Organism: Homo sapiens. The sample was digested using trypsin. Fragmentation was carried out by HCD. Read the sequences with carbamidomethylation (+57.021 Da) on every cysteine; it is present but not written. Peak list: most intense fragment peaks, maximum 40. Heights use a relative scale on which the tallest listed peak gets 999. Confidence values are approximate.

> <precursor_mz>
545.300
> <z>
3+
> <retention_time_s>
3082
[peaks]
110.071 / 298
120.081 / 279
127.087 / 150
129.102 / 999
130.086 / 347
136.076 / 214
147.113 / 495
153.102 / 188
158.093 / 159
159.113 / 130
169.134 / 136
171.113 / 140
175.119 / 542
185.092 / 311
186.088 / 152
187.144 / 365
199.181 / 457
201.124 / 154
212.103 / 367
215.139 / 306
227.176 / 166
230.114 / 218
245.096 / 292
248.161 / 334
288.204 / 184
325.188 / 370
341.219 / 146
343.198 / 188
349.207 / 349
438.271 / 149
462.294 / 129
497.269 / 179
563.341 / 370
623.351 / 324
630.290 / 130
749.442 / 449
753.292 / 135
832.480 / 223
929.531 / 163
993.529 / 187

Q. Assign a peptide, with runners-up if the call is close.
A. QTIIGQPM(ox)SVTITTK (prob. 0.99)

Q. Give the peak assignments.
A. 129.102 is y1-H2O+, 147.113 is y1+, 199.181 is int II-CO, 749.442 is y7+, 563.341 is y5+, 325.188 is b3-H2O+, 212.103 is b2-H2O+, 187.144 is int TI-CO, 349.207 is y3+, 130.086 is y1-NH3+, 248.161 is y2+, 623.351 is b6-H2O+, 215.139 is int TI, 245.096 is int PM(ox), 832.480 is y8-CH4SO+, 230.114 is b2+, 343.198 is b3+, 993.529 is y9+, 497.269 is y9++, 227.176 is int II, 929.531 is y9-CH4SO+, 158.093 is int GQ-CO, 201.124 is int VT, 186.088 is int GQ, 438.271 is b4-H2O+, 171.113 is int IG, 462.294 is y4+